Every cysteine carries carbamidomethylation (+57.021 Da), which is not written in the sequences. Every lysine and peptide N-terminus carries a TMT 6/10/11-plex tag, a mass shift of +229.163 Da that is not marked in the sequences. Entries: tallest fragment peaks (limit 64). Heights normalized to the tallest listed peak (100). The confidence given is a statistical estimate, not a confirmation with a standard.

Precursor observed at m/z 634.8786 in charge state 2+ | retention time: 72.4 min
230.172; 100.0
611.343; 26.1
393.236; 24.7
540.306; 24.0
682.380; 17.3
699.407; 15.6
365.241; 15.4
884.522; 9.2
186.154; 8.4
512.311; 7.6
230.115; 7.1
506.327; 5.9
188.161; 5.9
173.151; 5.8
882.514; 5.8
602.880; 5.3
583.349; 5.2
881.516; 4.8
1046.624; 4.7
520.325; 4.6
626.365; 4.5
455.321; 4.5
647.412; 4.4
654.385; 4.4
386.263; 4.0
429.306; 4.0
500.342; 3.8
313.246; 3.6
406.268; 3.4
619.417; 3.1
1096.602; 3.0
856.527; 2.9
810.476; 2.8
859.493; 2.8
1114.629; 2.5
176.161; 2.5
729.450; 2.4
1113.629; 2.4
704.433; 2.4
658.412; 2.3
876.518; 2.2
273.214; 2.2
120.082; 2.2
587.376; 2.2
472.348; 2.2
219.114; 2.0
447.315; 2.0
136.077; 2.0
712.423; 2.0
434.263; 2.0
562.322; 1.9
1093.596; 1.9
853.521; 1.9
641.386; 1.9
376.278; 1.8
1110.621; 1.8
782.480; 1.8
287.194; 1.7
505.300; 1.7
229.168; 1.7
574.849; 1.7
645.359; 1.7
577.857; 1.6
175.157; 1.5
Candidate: YFAAKPN, 0.95
Modifications: only the fixed ones
Mass error: +7.6 ppm
Matched intensity: 65%
Organism: Desulfitobacterium hafniense
Measured neutral mass: 1267.743 Da
Marked peaks: y2 = 230.115 | y3 = 587.376 | y4 = 658.412 | y5 = 729.450 | y6 = 876.518 | b1 = 393.236 | b2 = 540.306 | b3 = 611.343 | b4 = 682.380 | b5++ = 520.325 | y4-NH3 = 641.386 | y5-NH3 = 712.423 | y6-NH3 = 859.493 | a1 = 365.241 | a2 = 512.311 | a3 = 583.349 | a4 = 654.385 | prec-NH3++ = 626.365 | int AAK = 500.342 | int FAAK = 647.412 | immonium F = 120.082 | immonium Y = 136.077 | tag ion = 230.172

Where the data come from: Taxon: Desulfitobacterium hafniense DCB-2. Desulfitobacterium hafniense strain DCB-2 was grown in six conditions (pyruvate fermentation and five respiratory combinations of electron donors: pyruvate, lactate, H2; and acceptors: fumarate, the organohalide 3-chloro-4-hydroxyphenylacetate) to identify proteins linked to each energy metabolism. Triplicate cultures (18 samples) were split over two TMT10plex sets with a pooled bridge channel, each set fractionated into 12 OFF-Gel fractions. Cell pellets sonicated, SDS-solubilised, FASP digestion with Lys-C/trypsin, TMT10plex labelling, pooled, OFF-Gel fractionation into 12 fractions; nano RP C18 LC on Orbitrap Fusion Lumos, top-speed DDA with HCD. Conditions of this sample: strain: DCB-2; material: cells; extract: OFF-Gel peptide fraction; fraction: 12. Protease used: trypsin. Tandem mass spectra were obtained on Orbitrap Fusion Lumos by means of HCD fragmentation.